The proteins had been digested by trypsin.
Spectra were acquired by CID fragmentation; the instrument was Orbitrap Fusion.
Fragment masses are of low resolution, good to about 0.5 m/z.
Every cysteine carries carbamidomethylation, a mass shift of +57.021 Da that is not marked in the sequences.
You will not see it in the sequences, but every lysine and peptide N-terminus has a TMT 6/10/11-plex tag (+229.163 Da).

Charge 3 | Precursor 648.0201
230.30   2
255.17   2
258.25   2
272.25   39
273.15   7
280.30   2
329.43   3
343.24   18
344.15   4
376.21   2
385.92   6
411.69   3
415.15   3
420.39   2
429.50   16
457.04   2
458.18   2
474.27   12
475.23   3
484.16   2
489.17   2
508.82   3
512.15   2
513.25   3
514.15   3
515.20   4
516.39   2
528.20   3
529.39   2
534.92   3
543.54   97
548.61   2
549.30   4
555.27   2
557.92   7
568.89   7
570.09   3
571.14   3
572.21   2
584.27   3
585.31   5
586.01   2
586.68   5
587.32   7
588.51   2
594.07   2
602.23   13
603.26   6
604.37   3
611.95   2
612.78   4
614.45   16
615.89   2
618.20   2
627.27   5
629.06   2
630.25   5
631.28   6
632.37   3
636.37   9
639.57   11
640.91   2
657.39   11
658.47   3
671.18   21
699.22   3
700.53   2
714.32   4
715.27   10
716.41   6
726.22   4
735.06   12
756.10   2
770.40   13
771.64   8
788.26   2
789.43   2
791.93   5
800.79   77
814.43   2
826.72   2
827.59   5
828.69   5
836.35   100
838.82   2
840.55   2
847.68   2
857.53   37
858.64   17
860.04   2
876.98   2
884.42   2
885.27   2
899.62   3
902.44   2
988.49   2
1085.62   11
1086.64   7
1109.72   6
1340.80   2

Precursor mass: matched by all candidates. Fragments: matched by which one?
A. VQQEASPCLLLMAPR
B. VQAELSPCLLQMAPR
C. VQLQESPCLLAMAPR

VQAELSPCLLQMAPR (B). b and y ions matched to peaks: 10 for A, 18 for B and 13 for C.

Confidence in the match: 99%
Fragment annotation: {"255.17": "y2-17", "272.25": "y2", "343.24": "y3", "474.27": "y4", "475.23": "y4 M+1", "543.54": "y9^2", "557.92": "b8^2", "584.27": "y5-18", "585.31": "y5-17", "602.23": "y5", "603.26": "y5 M+1", "614.45": "b9^2", "657.39": "b4", "658.47": "b4 M+1", "671.18": "b10^2", "715.27": "y6", "716.41": "y6 M+1", "735.06": "b11^2", "770.40": "b5", "800.79": "b12^2", "836.35": "b13^2", "857.53": "b6", "858.64": "b6 M+1", "988.49": "y8", "1085.62": "y9", "1086.64": "y9 M+1", "1340.80": "b10"}